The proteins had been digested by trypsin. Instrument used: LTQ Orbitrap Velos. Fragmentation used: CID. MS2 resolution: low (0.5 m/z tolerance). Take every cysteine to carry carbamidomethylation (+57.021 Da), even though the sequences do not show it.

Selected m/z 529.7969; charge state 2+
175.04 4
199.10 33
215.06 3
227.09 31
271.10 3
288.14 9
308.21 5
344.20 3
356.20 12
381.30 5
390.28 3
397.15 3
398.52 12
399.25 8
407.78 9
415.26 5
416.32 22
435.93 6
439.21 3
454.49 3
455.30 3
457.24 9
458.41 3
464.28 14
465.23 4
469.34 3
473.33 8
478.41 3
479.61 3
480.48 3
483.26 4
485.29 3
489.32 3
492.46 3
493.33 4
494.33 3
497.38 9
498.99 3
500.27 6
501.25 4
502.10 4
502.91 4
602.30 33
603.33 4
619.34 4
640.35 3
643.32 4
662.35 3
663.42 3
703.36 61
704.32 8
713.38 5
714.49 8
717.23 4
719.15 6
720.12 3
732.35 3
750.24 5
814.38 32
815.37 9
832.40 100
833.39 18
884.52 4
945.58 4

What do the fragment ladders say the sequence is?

Precursor m/z 529.7969 at 2+ works out to 1057.579 Da neutral mass.

Reading from the C-terminal end, the y series starts at water plus a proton (19.018):
y1 175.04: +156.02 = R
y2 288.14: +113.10 = L/I
y3 416.32: +128.18 = K/Q
y ion 602.30: +185.98 = a mass that would fit W, or A + D, or E + G, or S + V
y ion 703.36: +101.06 = T
y ion 832.40: +129.04 = E
Going from the last y ion to the whole peptide (MH+): 226.19 = a mass that would fit E + P, or L/I + L/I

The b series goes from the N-terminus, and its starting value is a proton (1.007):
b2 227.09: +226.08 = a mass that would fit E + P, or L/I + L/I
b3 356.20: +129.11 = E
b4 457.24: +101.04 = T
b ion 643.32: +186.08 = a mass that would fit W, or A + D, or E + G, or S + V
b ion 884.52: +241.20 = a mass that would fit K/Q + L/I
Subtracting water and the last b ion from MH+: 156.06 = R

Partial sequence: <gap 226.08>ET<gap 186.08>(K/Q)LR. I and L are not distinguished.

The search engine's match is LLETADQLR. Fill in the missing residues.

226.08 = LL (calculated 226.168)
186.08 = AD (calculated 186.064)
Total: 1057.577 Da calculated, 1057.579 Da from the precursor.

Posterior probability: 99%
Labelled peaks: y7 (832.40), y6 (703.36), y5 (602.30), a2 (199.10), b2 (227.09), y3 (416.32), y7 isotope (833.39), y8-H2O 2+ (464.28), b3 (356.20), y2 (288.14), y7-H2O 2+ (407.78), b4 (457.24), y8 2+ (473.33), y6 isotope (704.32), y3-NH3 (399.25), a5 (500.27), y5 isotope (603.33), b8 (884.52), y1 (175.04), b6 (643.32), b4-H2O (439.21), b4 isotope (458.41)